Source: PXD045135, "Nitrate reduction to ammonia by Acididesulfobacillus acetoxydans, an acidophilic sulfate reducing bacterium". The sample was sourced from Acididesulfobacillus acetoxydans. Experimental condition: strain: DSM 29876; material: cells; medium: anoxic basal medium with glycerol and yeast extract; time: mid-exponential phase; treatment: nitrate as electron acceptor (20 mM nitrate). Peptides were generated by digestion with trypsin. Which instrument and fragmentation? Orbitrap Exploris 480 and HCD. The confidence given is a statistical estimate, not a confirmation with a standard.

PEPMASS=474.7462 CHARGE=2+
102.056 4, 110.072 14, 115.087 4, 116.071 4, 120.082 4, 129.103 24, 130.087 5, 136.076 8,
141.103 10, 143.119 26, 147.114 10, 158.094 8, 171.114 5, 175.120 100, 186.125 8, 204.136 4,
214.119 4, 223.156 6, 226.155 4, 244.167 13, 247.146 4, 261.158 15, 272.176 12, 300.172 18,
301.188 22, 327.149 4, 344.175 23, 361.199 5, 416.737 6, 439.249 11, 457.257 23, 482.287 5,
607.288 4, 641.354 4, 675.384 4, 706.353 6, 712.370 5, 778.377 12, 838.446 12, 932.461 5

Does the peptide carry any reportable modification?
No modifications to list.

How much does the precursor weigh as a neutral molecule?
Neutral mass = 2 × (m/z − 1.00728) = 947.478 Da.

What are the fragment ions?
* 147.114 = y1
* 204.136 = y2
* 301.188 = y3
* 778.377 = y7
* 171.114 = b2
* 129.103 = y1-H2O
* 130.087 = y1-NH3
* 186.125 = y2-H2O
* 143.119 = a2
* 120.082 = imm. F

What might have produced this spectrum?
1. GINTFDPGK | near certain, 99%